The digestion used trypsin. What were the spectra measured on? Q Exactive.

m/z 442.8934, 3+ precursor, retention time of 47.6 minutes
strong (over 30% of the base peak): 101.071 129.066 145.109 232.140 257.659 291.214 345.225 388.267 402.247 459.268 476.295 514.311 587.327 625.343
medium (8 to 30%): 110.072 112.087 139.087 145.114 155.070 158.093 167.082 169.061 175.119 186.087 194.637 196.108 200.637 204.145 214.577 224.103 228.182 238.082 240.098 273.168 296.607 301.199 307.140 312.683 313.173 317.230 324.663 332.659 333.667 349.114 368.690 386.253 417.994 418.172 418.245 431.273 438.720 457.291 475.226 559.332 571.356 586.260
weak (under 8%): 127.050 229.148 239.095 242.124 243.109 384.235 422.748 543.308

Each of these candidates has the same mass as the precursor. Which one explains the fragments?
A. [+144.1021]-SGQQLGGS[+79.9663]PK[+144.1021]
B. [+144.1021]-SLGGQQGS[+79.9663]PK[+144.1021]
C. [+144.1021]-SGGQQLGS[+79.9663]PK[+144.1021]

Answer B: [+144.1021]-SLGGQQGS[+79.9663]PK[+144.1021]. Matches (b and y ions) = 4 for A, 8 for B and 4 for C.

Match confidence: 99%
Peak identities: 101.071 [immonium Q], 145.109 [tag ion], 158.093 [GQ-CO internal], 186.087 [GQ internal], 194.637 [y2++], 204.145 [a1], 229.148 [y3-H3PO4++], 232.140 [b1], 243.109 [GGQ internal], 257.659 [y4-H3PO4++], 291.214 [y1], 317.230 [a2], 345.225 [b2], 384.235 [b3-H2O], 388.267 [y2], 402.247 [b3], 431.273 [a4], 457.291 [y3-H3PO4], 459.268 [b4], 514.311 [y4-H3PO4], 559.332 [a5], 587.327 [b5]